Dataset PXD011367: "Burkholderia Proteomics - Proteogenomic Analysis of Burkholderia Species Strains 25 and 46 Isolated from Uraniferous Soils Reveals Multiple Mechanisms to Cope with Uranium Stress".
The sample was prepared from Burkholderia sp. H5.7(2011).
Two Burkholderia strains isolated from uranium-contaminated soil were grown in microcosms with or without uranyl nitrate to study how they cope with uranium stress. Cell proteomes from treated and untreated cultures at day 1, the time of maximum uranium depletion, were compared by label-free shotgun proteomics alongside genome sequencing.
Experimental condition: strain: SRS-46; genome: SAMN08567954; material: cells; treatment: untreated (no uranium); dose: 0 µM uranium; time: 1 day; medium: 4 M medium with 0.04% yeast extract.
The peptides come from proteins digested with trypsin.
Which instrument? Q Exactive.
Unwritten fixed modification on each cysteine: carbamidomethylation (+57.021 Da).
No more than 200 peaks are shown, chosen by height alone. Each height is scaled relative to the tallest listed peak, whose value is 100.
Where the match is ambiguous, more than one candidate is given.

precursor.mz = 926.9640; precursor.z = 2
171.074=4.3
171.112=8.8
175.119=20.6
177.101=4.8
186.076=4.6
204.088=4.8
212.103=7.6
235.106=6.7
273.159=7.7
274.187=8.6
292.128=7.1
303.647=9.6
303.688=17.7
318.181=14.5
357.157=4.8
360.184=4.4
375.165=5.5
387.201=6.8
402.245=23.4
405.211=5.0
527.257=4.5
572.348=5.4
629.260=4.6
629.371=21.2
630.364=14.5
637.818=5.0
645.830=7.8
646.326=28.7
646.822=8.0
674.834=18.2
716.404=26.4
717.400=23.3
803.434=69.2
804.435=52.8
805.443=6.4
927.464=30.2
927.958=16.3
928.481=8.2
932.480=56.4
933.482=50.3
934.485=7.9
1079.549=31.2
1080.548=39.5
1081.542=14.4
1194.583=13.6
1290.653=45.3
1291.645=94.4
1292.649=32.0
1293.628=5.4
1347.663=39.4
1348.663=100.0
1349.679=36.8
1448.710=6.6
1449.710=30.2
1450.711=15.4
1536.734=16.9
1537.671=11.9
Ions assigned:
175.119 → y1 +R
274.187 → y2 +V
402.245 → y3 +Q
572.348 → y5 +GI
629.371 → y6 +G
716.404 → y7 +S
803.434 → y8 +S
932.480 → y9 +E
1079.549 → y10 +F
1290.653 → y12 +PN
645.830 → y12++
1347.663 → y13 +G
1448.710 → y14 +T
171.112 → b2 +IG
318.181 → b3 +F
405.211 → b4 +S
387.201 → b4-H2O
212.103 → int. PN
235.106 → int. FS
292.128 → int. GFS
804.435 → y8 isotope
805.443 → y8 2nd isotope
933.482 → y9 isotope
934.485 → y9 2nd isotope
1080.548 → y10 isotope
1081.542 → y10 2nd isotope
Putative peptide: IGFSTGPNFESSGGIQVR [firm, 99%]
Modifications: none | Bond coverage: 14 of 17 | From protein: Uncharacterized protein (WJ68_12335, A0A105MZP1)